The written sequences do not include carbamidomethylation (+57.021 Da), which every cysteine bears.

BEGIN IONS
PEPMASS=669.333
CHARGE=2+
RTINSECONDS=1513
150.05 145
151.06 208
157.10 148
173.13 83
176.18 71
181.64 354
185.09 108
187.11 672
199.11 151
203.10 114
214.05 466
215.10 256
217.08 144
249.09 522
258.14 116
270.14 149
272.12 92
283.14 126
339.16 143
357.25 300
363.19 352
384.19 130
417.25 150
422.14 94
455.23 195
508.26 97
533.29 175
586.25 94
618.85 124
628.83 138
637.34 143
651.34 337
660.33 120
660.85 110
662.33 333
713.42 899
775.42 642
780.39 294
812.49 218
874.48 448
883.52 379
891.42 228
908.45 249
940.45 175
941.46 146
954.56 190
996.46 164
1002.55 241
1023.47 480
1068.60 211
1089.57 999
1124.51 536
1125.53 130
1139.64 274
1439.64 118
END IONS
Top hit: TM[Oxidation]SQVLEAVSEK 99%
Modified residues: oxidation on M2 | Monoisotopic mass: 1336.6544 Da | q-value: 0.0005 | Taxon: Saccharomyces cerevisiae | Order taken from the database: T1-M2, A8-V9, S10-K12
Fragment assignments:
ion	m/z
b2-CH4SO	185.09
b2	249.09
y2-H2O	258.14
b3-CH4SO	272.12
y3	363.19
y5	533.29
p-H2O²⁺	660.33
y6	662.33
y7	775.42
y8	874.48
y9	1002.55
y10	1089.57

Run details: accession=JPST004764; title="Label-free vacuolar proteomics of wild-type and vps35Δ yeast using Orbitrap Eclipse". The sample under study is from Saccharomyces cerevisiae. Enzyme: trypsin. For these measurements the instrument was Orbitrap Eclipse and fragmentation was done by HCD.